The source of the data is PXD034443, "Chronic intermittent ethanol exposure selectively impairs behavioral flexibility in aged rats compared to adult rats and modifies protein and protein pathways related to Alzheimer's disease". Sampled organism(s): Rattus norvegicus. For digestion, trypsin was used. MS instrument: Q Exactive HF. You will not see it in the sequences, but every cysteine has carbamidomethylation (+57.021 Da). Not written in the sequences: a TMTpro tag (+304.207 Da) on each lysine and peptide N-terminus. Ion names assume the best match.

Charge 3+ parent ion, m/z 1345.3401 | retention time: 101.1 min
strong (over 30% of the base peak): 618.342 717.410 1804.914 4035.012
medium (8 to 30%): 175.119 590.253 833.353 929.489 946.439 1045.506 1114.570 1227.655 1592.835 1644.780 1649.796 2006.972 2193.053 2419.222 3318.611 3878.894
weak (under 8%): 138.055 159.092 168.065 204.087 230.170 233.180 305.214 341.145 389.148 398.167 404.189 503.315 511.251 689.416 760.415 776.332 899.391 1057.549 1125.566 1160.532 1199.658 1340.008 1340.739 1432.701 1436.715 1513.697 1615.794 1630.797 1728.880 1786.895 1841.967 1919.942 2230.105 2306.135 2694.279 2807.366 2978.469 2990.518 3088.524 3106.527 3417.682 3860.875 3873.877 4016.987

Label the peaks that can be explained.
175.119	y1 +R
404.189	y3 +ND
590.253	y5 +GE
776.332	y6 +W
833.353	y7 +G
946.439	y8 +L
1045.506	y9 +V
1160.532	y10 +D
1592.835	y11 +K
1804.914	y13 +PD
1919.942	y14 +D
2006.972	y15 +S
2193.053	y16 +W
2306.135	y17 +L
2419.222	y18 +L
2694.279	y20 +CD
2807.366	y21 +L
503.315	b2 +PT
618.342	b3 +D
717.410	b4 +V
929.489	b6 +PD
1057.549	b7 +Q
1114.570	b8 +G
1227.655	b9 +L
1340.739	b10 +L
1615.794	b12 +CD
1728.880	b13 +L
1841.967	b14 +L
2230.105	b17 +WSD
1786.895	y13-H2O
689.416	a4
1199.658	a9
341.145	PDQ internal
389.148	LCD internal
398.167	PDQG internal
511.251	PDQGL internal
760.415	DPDK internal
159.092	imm W
305.214	whole tag

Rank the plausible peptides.
PTDVPDQGLLCDLLWSDPDKDVLGWGENDR [0.99]